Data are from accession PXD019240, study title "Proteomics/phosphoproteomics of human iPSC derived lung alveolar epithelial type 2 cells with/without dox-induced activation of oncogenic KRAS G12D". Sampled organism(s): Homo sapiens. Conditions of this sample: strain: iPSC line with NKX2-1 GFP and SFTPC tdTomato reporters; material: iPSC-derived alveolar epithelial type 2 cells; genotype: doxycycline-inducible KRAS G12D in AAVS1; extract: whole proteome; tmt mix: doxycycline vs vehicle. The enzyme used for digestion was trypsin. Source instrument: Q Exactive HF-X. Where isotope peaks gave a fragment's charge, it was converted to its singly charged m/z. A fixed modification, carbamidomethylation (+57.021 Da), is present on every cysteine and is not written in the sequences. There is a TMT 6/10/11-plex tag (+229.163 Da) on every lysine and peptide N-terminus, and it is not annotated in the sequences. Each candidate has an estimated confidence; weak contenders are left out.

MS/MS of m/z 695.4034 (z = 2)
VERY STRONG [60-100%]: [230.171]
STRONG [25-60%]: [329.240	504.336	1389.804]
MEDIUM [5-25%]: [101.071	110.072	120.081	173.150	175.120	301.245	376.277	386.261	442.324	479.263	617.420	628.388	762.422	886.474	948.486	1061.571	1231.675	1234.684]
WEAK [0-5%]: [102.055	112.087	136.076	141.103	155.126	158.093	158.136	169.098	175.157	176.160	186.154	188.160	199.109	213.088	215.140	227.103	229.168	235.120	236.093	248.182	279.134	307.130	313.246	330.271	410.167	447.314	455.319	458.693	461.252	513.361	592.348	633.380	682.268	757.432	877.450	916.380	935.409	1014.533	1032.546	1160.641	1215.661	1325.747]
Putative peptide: VIADEEQK
Match confidence: 0.99
Mods: only the fixed ones
Calculated monoisotopic mass: 1388.7917 Da
Precursor error: +0.4 ppm
Intensity explained: 62%
Bond coverage: 7 of 7
From protein: Tripartite motif-containing protein 44 (TRIM44, Q96DX7)
Residues: 269-276
Neutral mass: 1388.792 Da
Assignments:
101.071 immonium Q
102.055 immonium E
230.171 intact tag
301.245 a1
329.240 b1
376.277 y1
442.324 b2
504.336 y2
513.361 b3
628.388 b4
633.380 y3
757.432 b5
762.422 y4
877.450 y5
886.474 b6
948.486 y6
1014.533 b7
1061.571 y7
1389.804 precursor